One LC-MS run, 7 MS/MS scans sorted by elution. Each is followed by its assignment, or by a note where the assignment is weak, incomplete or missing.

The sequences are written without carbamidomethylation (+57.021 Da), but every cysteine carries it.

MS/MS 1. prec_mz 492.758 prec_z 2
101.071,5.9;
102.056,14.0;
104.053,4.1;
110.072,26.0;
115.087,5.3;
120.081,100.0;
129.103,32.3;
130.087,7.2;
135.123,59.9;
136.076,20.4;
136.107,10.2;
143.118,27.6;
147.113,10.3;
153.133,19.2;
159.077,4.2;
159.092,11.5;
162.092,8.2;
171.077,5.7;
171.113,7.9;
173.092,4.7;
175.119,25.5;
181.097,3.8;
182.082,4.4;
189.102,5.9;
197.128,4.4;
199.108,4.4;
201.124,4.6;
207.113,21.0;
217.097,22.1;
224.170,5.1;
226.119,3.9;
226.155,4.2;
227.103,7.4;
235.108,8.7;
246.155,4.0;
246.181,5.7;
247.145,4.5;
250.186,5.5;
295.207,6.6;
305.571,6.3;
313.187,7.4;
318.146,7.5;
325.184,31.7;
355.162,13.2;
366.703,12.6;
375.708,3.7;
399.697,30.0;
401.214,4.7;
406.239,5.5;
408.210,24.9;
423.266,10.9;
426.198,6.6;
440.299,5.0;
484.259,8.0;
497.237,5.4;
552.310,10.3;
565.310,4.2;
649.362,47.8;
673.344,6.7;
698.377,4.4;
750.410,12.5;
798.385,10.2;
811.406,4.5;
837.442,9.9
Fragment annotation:
y1 +K[+6.0201]: 153.133
y2 +A: 224.170
y3 +A: 295.207
y4 +Q: 423.266
y5 +E: 552.310
y6 +P: 649.362
y6 2+: 325.184
y7 +T: 750.410
y7 2+: 375.708
y8 +S: 837.442
b2 +FS: 235.108
y1-H2O: 135.123
y1-NH3: 136.107
y4-NH3: 406.239
y7-H2O 2+: 366.703
b2-H2O: 217.097
b3-H2O: 318.146
a2: 207.113
int(TP-CO): 171.113
int(TP-H2O): 181.097
int(TP): 199.108
int(PE): 227.103
int(PEQ): 355.162
int(PEQA): 426.198
int(PEQAA): 497.237
immonium Q: 101.071
immonium E: 102.056
immonium F: 120.081
Peptide call: FSTPEQAAK[+6.0201] (0.99)
Modified residues: a heavy SILAC label on K9
Bond coverage: 8 of 8

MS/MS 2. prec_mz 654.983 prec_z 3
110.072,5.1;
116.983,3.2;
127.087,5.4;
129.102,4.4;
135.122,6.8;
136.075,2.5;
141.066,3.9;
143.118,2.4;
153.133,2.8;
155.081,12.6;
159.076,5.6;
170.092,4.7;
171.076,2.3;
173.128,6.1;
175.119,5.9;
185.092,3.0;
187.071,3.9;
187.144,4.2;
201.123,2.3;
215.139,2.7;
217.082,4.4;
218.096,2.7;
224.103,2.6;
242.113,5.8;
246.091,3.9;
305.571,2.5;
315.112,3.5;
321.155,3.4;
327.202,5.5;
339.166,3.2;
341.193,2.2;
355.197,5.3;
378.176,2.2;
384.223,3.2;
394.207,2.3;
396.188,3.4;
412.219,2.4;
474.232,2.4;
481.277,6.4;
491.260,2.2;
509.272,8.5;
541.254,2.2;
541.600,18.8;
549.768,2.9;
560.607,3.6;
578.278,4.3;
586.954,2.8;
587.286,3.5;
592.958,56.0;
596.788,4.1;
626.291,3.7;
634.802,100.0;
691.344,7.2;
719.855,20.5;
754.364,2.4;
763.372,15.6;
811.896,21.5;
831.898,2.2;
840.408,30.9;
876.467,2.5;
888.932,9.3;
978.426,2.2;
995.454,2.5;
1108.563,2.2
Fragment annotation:
y1 +R: 175.119
y11 2+: 549.768
y12 2+ +G: 578.278
y13 2+ +P[+15.9949]: 634.802
y14 2+ +L: 691.344
y15 2+ +G: 719.855
y16 2+ +S: 763.372
y17 2+ +P: 811.896
y18 2+ +G: 840.408
y18 3+: 560.607
y19 2+ +P: 888.932
y19 3+: 592.958
b2 +GE: 187.071
y11-NH3 2+: 541.254
y13-NH3 2+: 626.291
y16-H2O 2+: 754.364
y18-NH3 2+: 831.898
a2: 159.076
int(PG-CO): 127.087
int(PG): 155.081
int(P[+15.9949]G): 171.076
int(PS): 185.092
int(GPS-H2O): 224.103
int(GPS): 242.113
int(PGPS): 339.166
int(PSGL): 355.197
int(PGPSG): 396.188
int(PGPSGL): 509.272
Peptide call: GEPGPSGLP[+15.9949]GPP[+15.9949]GERGGP[+15.9949]GSR (0.65); alternatively something else (0.35)

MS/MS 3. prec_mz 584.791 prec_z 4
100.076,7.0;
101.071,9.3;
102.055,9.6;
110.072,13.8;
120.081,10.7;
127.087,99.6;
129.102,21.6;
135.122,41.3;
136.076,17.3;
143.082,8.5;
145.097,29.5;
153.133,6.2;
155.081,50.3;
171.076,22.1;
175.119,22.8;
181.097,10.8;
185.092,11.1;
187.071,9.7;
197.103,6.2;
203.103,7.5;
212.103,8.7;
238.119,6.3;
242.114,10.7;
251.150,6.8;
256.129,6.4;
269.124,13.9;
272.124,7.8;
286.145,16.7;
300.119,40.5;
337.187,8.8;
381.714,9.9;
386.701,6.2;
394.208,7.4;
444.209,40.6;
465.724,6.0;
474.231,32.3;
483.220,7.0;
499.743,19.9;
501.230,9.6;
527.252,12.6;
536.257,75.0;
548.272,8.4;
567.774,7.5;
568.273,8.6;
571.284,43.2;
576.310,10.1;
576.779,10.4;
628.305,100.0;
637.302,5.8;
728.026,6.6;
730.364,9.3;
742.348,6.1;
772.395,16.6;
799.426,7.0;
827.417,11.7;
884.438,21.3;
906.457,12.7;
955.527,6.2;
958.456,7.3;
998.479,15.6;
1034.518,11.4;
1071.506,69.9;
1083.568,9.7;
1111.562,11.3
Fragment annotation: -
Peptide call: not identified

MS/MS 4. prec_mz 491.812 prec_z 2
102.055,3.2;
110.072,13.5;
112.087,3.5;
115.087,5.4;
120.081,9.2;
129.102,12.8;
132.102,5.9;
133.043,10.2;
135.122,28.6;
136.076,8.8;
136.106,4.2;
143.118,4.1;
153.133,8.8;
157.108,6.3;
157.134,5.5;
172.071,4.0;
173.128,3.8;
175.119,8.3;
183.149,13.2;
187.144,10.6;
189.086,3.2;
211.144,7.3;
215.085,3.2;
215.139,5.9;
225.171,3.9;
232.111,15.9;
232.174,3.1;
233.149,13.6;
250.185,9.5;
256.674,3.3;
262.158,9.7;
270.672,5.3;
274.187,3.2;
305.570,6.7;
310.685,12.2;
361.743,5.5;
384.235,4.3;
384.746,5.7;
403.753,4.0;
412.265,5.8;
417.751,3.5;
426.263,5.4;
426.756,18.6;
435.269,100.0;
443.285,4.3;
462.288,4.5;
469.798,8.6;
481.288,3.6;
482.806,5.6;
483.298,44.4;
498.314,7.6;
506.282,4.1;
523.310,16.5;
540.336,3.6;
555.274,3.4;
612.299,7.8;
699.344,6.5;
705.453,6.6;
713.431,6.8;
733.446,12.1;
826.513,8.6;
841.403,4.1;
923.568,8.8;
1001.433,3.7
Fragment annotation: -
Peptide call: unassigned

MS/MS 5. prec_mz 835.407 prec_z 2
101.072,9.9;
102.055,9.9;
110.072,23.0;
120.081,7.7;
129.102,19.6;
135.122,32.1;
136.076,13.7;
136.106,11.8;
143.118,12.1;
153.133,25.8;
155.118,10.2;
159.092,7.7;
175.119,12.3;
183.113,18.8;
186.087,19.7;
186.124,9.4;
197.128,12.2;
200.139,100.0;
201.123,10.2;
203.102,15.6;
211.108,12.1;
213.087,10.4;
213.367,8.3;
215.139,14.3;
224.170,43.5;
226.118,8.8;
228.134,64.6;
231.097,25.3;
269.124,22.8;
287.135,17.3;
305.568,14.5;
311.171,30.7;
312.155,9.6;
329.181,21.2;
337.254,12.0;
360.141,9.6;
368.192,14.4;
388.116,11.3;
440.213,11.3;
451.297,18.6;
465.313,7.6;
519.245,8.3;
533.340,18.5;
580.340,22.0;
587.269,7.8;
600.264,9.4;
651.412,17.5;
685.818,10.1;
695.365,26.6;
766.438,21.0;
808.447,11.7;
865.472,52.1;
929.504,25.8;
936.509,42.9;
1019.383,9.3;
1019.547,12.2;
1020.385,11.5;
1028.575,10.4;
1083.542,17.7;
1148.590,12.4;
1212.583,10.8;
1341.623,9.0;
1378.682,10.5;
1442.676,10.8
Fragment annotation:
y1 +K[+6.0201]: 153.133
y2 +A: 224.170
y3 +I: 337.254
y4 +N: 451.297
y5 +E: 580.340
y6 +D: 695.365
y7 +L: 808.447
y8 +G: 865.472
y9 +A: 936.509
y10 +M[+15.9949]: 1083.542
y11 +E: 1212.583
y12 +E: 1341.623
y13 +T: 1442.676
b2 +NL: 228.134
b3 +T: 329.181
b5 +EE: 587.269
y1-H2O: 135.122
y1-NH3: 136.106
y10-CH4SO: 1019.547
y11-CH4SO: 1148.590
y13-CH4SO: 1378.682
b2-NH3: 211.108
b3-H2O: 311.171
b3-NH3: 312.155
b4-H2O: 440.213
a2: 200.139
int(LT-H2O): 197.128
int(TE-CO): 203.102
int(TE-H2O): 213.087
int(LT): 215.139
int(TE): 231.097
int(TEE): 360.141
immonium E: 102.055
Peptide call: NLTEEM[+15.9949]AGLDENIAK[+6.0201] (0.99)
Modified residues: oxidation on M6 and a heavy SILAC label on K15
Bond coverage: 13 of 14

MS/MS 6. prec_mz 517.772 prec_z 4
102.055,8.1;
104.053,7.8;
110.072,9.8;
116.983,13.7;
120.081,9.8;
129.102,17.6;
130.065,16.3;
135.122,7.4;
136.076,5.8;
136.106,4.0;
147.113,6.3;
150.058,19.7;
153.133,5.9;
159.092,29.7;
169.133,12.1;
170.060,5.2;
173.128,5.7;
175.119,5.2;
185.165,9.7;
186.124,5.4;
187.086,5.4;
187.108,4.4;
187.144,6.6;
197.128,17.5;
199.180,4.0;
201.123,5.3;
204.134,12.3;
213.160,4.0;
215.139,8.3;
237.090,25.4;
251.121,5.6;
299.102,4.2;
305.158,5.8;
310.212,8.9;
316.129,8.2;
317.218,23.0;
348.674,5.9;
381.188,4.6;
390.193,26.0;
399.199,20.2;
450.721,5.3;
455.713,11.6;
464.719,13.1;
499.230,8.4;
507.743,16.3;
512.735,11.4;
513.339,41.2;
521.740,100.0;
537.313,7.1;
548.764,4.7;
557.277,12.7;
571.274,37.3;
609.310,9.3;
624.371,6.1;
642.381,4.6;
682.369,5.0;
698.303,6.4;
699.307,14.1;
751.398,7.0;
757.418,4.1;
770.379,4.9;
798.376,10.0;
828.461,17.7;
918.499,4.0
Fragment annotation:
y1 +K: 147.113
y2 +G: 204.134
y3 +L: 317.218
y5 +PV: 513.339
y6 +E: 642.381
y7 +W: 828.461
b5: 609.310
b5 2+: 305.158
b6 2+ +S: 348.674
b7 2+ +T: 399.199
b8 2+ +M: 464.719
b9 2+ +N: 521.740
b10 2+ +V: 571.274
b10 3+: 381.188
y1-H2O: 129.102
y2-H2O: 186.124
y2-NH3: 187.108
y6-H2O: 624.371
b7-H2O 2+: 390.193
b8-H2O 2+: 455.713
b9-H2O 2+: 512.735
int(PV-CO): 169.133
int(VT-CO): 173.128
int(VL-CO): 185.165
int(PV): 197.128
int(VT): 201.123
int(VL): 213.160
int(PVL): 310.212
int(WE): 316.129
immonium E: 102.055
immonium M: 104.053
immonium H: 110.072
immonium W: 159.092
Peptide call: RDVTHSTMNVVWEPVLGK (0.99)
Modified residues: none
Bond coverage: 12 of 17

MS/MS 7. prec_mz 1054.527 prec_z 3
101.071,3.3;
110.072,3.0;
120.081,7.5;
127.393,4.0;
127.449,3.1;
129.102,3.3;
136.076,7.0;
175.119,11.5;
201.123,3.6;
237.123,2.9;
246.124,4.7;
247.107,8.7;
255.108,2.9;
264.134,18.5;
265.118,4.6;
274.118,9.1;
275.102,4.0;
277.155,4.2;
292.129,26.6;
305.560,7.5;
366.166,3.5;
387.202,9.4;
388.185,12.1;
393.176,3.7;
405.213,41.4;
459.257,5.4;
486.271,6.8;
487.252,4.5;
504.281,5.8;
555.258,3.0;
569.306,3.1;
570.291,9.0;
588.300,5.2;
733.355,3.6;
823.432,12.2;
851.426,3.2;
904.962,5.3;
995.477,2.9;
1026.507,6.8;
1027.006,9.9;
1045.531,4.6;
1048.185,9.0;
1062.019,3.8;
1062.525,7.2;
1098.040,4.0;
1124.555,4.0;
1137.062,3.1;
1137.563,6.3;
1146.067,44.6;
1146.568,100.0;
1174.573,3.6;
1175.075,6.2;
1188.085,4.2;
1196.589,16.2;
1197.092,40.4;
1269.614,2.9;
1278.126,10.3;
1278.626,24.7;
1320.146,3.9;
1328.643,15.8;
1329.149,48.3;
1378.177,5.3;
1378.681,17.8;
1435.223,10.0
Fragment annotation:
y1 +R: 175.119
y7: 823.432
y9 +GD: 995.477
y16 2+: 904.962
y19 2+ +GGE: 1026.507
y20 2+ +A: 1062.019
y22 2+ +PA: 1146.067
y23 2+ +T: 1196.589
y24 2+ +Y: 1278.126
y25 2+ +T: 1328.643
y26 2+ +V: 1378.177
b2 +QY: 292.129
b3 +L: 405.213
b4 +V: 504.281
y22-H2O 2+: 1137.062
y22-NH3 2+: 1137.563
y23-NH3 2+: 1188.085
y24-NH3 2+: 1269.614
y25-NH3 2+: 1320.146
b2-H2O: 274.118
b2-NH3: 275.102
b3-H2O: 387.202
b3-NH3: 388.185
b4-H2O: 486.271
b4-NH3: 487.252
b5-NH3: 588.300
b7-H2O: 851.426
a1: 101.071
a2: 264.134
precursor-NH3 3+: 1048.185
int(VT): 201.123
int(TY-CO): 237.123
int(TY-H2O): 247.107
int(TY): 265.118
int(YL): 277.155
int(TYT): 366.166
immonium Y: 136.076
y19 2+ M+1: 1027.006
y20 2+ M+1: 1062.525
y22 2+ M+1: 1146.568
y23 2+ M+1: 1197.092
y24 2+ M+1: 1278.626
y25 2+ M+1: 1329.149
y26 2+ M+1: 1378.681
Peptide call: QYLVTYTPAAGGETQEVTVRGDTTTTMLR picked at isotope +2 (0.90)
Modified residues: none
Bond coverage: 12 of 28

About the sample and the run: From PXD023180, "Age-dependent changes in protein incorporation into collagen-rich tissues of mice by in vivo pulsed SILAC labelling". The analysed material came from Mus musculus. Sample details: treatment: pulsed SILAC heavy lysine diet. The peptides result from digestion with trypsin. Fragmentation was carried out by HCD.